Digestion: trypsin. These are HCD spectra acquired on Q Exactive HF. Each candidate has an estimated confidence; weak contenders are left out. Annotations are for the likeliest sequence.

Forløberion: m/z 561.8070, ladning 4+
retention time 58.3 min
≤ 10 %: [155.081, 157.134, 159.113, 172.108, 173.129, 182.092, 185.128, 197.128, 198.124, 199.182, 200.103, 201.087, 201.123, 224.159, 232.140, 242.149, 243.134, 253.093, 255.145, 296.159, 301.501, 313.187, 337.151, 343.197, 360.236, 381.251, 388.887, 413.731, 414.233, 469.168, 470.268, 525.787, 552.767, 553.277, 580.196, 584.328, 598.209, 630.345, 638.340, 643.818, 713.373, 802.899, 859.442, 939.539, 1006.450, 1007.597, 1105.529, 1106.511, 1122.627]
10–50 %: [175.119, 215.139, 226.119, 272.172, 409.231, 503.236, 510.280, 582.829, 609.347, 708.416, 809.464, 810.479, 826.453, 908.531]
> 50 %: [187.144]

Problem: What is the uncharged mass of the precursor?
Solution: 2243.199 Da; that is (m/z − 1.00728) times 4.

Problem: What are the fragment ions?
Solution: 157.134 is int AL-CO, 172.108 is int QA-CO, 173.129 is int VT-CO, 175.119 is y1, 185.128 is int AL, 187.144 is a2, 197.128 is b2-H2O, 200.103 is int QA, 201.123 is int VT, 215.139 is b2, 242.149 is int LQ, 243.134 is int LE, 253.093 is int HD, 255.145 is y2-NH3, 272.172 is y2, 313.187 is int LQA, 343.197 is b3, 409.231 is y3, 414.233 is b4, 469.168 is int SEHD, 510.280 is y4, 553.277 is b10-NH3++, 609.347 is y5, 630.345 is y11++, 708.416 is y6, 802.899 is y14++, 809.464 is y7, 859.442 is y15++, 908.531 is y8, 1007.597 is y9, 1122.627 is y10

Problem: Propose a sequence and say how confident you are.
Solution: TLQALLESEHDVVTVVTHPR - 0.99

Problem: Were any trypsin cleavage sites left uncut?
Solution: It has none.

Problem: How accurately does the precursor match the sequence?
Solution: m/z (calc) = 561.8050; error = +3.5 ppm.

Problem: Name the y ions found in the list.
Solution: y1, y2, y3, y4, y5, y6, y7, y8, y9, y10, y11, y14 and y15.

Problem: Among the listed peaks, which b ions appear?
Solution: b2, b3 and b4.